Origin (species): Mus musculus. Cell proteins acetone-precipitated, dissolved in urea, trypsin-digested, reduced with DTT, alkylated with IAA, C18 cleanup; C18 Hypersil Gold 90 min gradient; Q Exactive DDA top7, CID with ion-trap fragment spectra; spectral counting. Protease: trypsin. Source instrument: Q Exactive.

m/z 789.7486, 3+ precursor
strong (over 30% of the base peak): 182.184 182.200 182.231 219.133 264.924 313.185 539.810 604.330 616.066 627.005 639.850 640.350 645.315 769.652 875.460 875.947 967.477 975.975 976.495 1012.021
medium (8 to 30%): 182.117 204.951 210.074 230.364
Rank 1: NRPNRLIVDEAINEDNSVVSL
Assignment confidence: highly likely, 90%
Alternative assignments: nothing close
Elemental formula: C99H167N31O36 | Calculated mass: 2366.2190 Da | Error: +2.1 ppm | Bonds covered: 6 of 20 | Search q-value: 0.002 | Precursor neutral mass: 2366.224 Da | Cleavage: one end was not made by the enzyme | Residues the ladder does not order: N1-D9, I12-D15, N16-S17, S20-L21
Annotation:
y2	219.133
b9++	539.810
b10++	604.330
b11++	639.850
b15++	875.460
b17++	975.975
b17-NH3++	967.477
b11++ iso1	640.350